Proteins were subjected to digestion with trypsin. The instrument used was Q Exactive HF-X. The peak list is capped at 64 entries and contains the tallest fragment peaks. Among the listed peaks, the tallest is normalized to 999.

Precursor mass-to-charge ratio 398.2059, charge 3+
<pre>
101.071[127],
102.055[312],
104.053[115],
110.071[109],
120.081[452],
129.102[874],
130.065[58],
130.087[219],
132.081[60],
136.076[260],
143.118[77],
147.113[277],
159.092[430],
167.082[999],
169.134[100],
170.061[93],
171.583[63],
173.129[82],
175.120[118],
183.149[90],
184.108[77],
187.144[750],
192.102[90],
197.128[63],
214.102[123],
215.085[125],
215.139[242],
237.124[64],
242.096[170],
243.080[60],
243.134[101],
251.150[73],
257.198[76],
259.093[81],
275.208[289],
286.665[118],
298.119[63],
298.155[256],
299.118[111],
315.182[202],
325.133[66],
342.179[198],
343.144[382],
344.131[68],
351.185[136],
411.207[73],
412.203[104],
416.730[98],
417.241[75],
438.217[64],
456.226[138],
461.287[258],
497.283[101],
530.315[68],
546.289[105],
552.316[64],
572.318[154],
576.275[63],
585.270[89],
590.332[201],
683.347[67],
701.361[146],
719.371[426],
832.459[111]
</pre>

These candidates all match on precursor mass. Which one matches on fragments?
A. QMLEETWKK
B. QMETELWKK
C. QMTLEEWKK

C, peptide QMTLEEWKK.

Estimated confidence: very strong
Labelled peaks: 147.113 y1, 275.208 y2, 461.287 y3, 590.332 y4, 719.371 y5, 832.459 y6, 416.730 y6^2+, 129.102 y1-18, 130.087 y1-17, 257.198 y2-18, 572.318 y4-18, 286.665 y4-18^2+, 701.361 y5-18, 351.185 y5-18^2+, 242.096 b2-18, 243.080 b2-17, 343.144 b3-18, 344.131 b3-17, 456.226 b4-18, 585.270 b5-18, 101.071 a1, 102.055 imm E, 104.053 imm M, 159.092 imm W